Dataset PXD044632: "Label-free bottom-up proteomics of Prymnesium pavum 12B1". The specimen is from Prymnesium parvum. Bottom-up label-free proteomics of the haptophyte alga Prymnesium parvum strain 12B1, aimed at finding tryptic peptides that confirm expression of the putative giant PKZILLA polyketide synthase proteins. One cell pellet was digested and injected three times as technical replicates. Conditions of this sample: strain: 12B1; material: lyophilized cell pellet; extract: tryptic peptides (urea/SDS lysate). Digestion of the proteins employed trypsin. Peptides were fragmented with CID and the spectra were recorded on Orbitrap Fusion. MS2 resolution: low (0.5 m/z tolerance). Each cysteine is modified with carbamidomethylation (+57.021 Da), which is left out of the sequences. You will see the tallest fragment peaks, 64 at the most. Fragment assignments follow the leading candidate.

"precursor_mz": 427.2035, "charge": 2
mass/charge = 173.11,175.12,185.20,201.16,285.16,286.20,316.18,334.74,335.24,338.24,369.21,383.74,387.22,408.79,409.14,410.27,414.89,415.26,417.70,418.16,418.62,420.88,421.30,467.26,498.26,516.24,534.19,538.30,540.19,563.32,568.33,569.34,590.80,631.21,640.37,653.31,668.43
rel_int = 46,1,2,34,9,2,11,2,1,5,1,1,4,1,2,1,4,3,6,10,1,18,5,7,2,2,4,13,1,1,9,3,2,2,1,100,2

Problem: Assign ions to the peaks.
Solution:
y2 338.24
y3 467.26
y4 538.30
y5 653.31
b2 201.16
b3 316.18
b4 387.22
b5 516.24
a2 173.11
p-H2O++ 418.16

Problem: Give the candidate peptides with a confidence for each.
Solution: {"LSDAEYR": "98%"}